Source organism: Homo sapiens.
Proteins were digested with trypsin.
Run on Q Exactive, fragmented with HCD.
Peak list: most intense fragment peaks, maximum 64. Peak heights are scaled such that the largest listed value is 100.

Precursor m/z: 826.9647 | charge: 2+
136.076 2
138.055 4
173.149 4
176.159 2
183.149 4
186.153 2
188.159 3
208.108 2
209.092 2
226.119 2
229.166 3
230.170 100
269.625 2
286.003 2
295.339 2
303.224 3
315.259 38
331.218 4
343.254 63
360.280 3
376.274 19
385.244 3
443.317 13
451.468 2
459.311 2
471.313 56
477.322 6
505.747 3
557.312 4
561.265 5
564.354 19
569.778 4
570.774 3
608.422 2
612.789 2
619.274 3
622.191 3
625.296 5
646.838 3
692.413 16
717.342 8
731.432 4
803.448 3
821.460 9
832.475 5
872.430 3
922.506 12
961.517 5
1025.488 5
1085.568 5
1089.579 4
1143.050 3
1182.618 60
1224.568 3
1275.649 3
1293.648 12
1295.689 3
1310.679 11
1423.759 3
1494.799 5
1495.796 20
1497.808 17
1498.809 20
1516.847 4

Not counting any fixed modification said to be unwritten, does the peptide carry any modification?
Yes, as follows: a TMT 6/10/11-plex tag on the N-terminus and a TMT 6/10/11-plex tag on K10.

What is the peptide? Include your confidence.
(tmt)-IQPYTEQSTK(tmt)
Reliability: 99%

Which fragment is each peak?
136.08 -> imm(Y), 226.12 -> int. QP, 230.17 -> intact tag, 315.26 -> a(1), 343.25 -> b(1), 376.27 -> y(1), 443.32 -> a(2), 459.31 -> y(2)-H2O, 471.31 -> b(2), 477.32 -> y(2), 564.35 -> y(3), 619.27 -> int. PYTEQ, 646.84 -> y(9)-H2O^2+, 692.41 -> y(4), 731.43 -> b(4), 803.45 -> y(5)-H2O, 821.46 -> y(5), 832.48 -> b(5), 922.51 -> y(6), 961.52 -> b(6), 1085.57 -> y(7), 1089.58 -> b(7), 1182.62 -> y(8), 1293.65 -> y(9)-NH3, 1310.68 -> y(9)

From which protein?
Dyslexia-associated protein KIAA0319-like protein (KIAA0319L, Q8IZA0), residues 831 to 840.

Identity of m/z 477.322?
The peak at m/z 477.322 is assigned to y(2), which represents the last 2 residues (TK), charge 1+.